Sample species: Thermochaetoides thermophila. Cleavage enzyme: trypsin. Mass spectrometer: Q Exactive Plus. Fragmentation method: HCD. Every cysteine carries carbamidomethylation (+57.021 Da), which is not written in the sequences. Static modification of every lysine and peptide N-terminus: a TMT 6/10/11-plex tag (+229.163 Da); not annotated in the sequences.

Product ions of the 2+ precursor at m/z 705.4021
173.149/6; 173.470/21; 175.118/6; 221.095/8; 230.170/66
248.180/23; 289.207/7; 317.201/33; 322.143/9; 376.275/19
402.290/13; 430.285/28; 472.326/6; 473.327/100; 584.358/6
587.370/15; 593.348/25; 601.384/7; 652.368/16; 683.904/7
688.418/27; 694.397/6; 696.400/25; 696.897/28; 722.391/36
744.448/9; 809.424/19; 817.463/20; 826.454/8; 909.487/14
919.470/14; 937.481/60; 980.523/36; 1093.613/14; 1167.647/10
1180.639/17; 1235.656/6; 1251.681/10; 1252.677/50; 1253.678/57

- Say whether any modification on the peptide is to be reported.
  No.

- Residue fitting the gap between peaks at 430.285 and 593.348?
  Subtraction gives 163.063, which matches the residue mass of tyrosine (Y) (163.063).

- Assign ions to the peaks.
  230.170 [cleaved tag], 289.207 [a1], 317.201 [b1], 376.275 [y1], 402.290 [a2], 430.285 [b2], 473.327 [y2], 584.358 [y3-NH3], 593.348 [b3], 601.384 [y3], 688.418 [y4], 694.397 [a4], 696.400 [precursor-H2O++], 696.897 [precursor-NH3++], 722.391 [b4], 809.424 [b5], 817.463 [y5], 909.487 [a6], 919.470 [b6-H2O], 937.481 [b6], 980.523 [y6], 1093.613 [y7]

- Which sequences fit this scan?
  1. SIYESQPK (99%)

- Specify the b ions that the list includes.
  b1, b2, b3, b4, b5 and b6.